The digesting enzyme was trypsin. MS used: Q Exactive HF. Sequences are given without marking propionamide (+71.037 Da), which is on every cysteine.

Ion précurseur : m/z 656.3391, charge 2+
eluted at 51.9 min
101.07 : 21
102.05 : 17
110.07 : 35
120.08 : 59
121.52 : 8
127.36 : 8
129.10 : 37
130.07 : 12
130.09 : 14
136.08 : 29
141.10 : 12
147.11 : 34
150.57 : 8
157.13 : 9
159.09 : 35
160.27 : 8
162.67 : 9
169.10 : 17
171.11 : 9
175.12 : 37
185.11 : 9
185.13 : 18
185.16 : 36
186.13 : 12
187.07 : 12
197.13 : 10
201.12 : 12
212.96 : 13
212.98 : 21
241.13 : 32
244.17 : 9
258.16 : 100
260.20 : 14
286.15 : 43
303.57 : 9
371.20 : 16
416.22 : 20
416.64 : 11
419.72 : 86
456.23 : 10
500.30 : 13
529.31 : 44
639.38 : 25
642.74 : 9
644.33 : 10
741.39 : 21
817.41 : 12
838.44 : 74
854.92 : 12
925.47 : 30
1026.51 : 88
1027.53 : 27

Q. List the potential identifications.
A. WVTSPPDIPGSR 0.99

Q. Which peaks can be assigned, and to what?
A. a2 258.16, y10 1026.51, y8^2 419.72, y8 838.44, y5 529.31, b2 286.15, y1 175.12, imm W 159.09, y9 925.47, y7 741.39, y4 416.22, y7^2 371.20, internal-VT 201.12, y6 644.33

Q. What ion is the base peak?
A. The ion at m/z 258.16 is a2, corresponding to the first 2 residues (WV), charge 1+, minus CO.

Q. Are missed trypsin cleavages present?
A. Missed cleavages: none.